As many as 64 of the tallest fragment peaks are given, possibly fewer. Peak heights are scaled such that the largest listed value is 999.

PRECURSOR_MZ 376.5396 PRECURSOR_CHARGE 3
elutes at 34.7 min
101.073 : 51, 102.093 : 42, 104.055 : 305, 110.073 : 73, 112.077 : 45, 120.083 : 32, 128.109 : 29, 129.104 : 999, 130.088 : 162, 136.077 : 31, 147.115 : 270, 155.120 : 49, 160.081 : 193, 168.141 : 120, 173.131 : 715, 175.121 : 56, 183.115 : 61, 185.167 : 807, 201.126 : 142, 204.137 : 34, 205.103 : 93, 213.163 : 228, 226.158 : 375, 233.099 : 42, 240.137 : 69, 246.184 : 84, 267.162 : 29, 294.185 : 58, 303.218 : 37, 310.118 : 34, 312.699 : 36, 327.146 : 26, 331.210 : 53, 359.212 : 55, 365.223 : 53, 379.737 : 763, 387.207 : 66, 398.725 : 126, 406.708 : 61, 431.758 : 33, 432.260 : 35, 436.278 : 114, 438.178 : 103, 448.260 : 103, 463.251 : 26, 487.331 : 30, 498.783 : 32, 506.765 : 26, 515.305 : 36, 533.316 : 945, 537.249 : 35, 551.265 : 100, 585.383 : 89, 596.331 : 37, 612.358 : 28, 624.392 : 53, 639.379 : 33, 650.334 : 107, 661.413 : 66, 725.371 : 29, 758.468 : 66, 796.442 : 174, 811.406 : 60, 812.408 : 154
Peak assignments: 147.115: y1; 246.184: y2; 487.331: y4; 624.392: y5; 312.699: y5++; 796.442: y7; 398.725: y7++; 448.260: y8++; 498.783: y9++; 233.099: b2; 129.104: y1-H2O; 130.088: y1-NH3; 205.103: a2; 101.073: Q immonium; 104.055: M immonium; 110.073: H immonium
Candidate: MTVGDHQLVK (almost certain, 99%)
PTMs: none
Formula: C48H82N14O15S
Calculated mass: 1126.5805 Da
Mass error: +14.6 ppm
Intensity explained: 29%
Cleavages seen: 7 of 9
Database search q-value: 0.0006
Protein: Glyceraldehyde-3-phosphate dehydrogenase (gap, A0A2R7ZY66)
Observed mass: 1126.597 Da
Peptide ends: one end was not made by the enzyme
Residues whose order the peaks leave open: G4-D5, Q7-L8

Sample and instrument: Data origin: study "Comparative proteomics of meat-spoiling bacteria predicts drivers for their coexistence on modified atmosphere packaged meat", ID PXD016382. The peptides come from proteins digested with trypsin. Instrument = Q Exactive HF-X; fragmentation = HCD.